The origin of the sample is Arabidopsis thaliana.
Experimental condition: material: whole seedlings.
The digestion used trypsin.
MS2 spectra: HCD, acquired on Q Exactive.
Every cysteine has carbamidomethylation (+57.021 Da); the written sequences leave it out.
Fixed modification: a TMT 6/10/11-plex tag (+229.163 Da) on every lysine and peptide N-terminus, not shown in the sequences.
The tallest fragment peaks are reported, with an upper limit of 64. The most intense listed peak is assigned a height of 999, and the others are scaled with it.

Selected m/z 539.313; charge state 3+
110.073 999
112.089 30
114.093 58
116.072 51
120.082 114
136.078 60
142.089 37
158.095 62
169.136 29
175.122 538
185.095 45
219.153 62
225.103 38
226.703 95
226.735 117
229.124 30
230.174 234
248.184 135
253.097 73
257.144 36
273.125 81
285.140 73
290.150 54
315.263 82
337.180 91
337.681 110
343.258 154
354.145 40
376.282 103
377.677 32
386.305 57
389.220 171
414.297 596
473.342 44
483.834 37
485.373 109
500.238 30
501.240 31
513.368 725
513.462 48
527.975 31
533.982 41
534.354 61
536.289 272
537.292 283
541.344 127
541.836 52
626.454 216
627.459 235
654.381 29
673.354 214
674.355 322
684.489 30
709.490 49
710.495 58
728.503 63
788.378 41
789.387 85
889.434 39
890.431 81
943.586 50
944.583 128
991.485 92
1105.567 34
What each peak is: Imm-H 110.073; Imm-R-NH3 112.089; Imm-F 120.082; y1-NH3 158.095; y1 175.122; int DH-CO 225.103; tag ion 230.174; int DH 253.097; int HF-CO 257.144; y2-NH3 273.125; int HF 285.140; y2 290.150; a1 315.263; y5 2+ 337.180; b1 343.258; int TDH 354.145; a2 386.305; y3 389.220; b2 414.297; a3 485.373; b3 513.368; y4 536.289; b4 626.454; y5 673.354; b5-H2O 709.490; y6 788.378; y7 889.434; b7 943.586
Possible peptides:
1. LAVITTDHFVDR (near certain, 99%)
Mods: only the fixed ones
Explained intensity: 64%
Cleavages seen: 11 of 11
Residues the ladder does not order: none